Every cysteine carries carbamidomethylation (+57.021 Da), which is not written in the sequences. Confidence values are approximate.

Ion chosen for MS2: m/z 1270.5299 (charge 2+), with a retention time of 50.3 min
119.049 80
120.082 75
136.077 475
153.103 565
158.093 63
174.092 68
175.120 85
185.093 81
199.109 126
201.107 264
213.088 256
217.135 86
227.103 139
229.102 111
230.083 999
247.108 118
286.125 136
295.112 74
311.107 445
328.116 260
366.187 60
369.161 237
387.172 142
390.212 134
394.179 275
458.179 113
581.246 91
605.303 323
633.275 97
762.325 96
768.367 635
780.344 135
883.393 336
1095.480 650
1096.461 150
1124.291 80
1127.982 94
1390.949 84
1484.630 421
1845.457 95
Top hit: YM(ox)FPMGTPDPEYPDDYSQGGTR
Probability: 85%
Alternative assignments: YMFPM(ox)GTPDPEYPDDYSQGGTR, 5%
Calculated mass: 2539.0308 Da
Precursor mass error: +5.7 ppm
Share of listed intensity explained: 67%
Cleavages seen: 9 of 21
From protein: Alkaline phosphatase, germ cell type (ALPG, P10696)
Position in protein: 225-246
Organism: Homo sapiens
Order not shown by the fragments: Y1-M2, P4-D9, P10-Y12, P13-D14, S17-Q18, G19-T21
Fragment matches (best match): F immonium (120.08) | Y immonium (136.08) | y_1-NH3+ (158.09) | y_1+ (175.12) | int. PD-CO (185.09) | int. TP (199.11) | int. PM-CO (201.11) | int. PD (213.09) | int. PE (227.10) | int. PM (229.10) | b_2-CH4SO+ (247.11) | int. PMG (286.13) | int. M(ox)F (295.11) | b_2+ (311.11) | int. PDD (328.12) | int. PMGT (387.17) | y_4+ (390.21) | b_3-CH4SO+ (394.18) | b_3+ (458.18) | y_6+ (605.30) | y_7+ (768.37) | b_7-CH4SO+ (780.34) | y_8+ (883.39) | y_10+ (1095.48) | y_13+ (1484.63)

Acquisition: The biological material was derived from Homo sapiens. Digest: trypsin. These are HCD spectra.